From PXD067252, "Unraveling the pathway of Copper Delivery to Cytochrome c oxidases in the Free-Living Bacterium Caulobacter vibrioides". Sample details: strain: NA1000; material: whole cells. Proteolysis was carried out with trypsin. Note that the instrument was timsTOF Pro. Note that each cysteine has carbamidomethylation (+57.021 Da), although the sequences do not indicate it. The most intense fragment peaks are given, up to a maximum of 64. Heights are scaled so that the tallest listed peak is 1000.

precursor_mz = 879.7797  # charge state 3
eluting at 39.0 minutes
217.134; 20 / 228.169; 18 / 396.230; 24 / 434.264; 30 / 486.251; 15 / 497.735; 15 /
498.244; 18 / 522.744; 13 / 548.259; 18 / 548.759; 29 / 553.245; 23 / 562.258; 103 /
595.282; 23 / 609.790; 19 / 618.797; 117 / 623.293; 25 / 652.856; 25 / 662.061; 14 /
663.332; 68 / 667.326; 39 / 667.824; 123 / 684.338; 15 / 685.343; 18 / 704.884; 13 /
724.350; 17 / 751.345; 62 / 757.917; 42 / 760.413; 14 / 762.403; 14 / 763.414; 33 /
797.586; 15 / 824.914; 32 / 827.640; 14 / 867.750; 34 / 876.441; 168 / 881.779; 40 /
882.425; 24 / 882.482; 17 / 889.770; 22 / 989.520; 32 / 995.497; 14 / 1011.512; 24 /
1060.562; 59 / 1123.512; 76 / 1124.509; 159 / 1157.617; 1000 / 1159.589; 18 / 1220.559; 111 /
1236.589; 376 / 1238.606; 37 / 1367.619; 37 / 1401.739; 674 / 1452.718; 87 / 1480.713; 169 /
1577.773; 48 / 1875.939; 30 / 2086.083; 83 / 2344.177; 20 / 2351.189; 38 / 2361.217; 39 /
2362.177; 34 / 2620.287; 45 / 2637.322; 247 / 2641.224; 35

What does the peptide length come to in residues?
Peptide length = 23 residues.

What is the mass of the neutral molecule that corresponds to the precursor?
Multiplying (m/z − 1.00728) by 3 gives a neutral mass of 2636.317 Da.

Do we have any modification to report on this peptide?
Yes. Present: oxidation on M4.

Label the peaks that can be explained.
y4 434.264 | b8++ 497.735 | b9-H2O++ 553.245 | b9++ 562.258 | b10-H2O++ 609.790 | b10++ 618.797 | b5 623.293 | y12++ 652.856 | y6 663.332 | b11++ 667.326 | b6 751.345 | y14++ 757.917 | y7 762.403 | b14++ 824.914 | y8 876.441 | y9 989.520 | y10 1060.562 | b9 1123.512 | y11 1157.617 | b10 1236.589 | y13 1401.739 | a12 1452.718 | b12 1480.713 | b13 1577.773 | b16 1875.939 | y19 2086.083 | y21-NH3 2344.177 | y21 2361.217 | prec 2637.322

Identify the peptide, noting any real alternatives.
1. LYQM[Oxidation]AQKDELPFPAINVNDSVTK: firm

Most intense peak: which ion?
The ion observed at m/z 1157.617 is y11. It represents the last 11 residues (PAINVNDSVTK), charge 1+.

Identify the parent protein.
Adenosylhomocysteinase (ahcY, Q9ABH0), residues 197 to 219.

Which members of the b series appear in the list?
b5, b6, b8, b9, b10, b11, b12, b13, b14 and b16.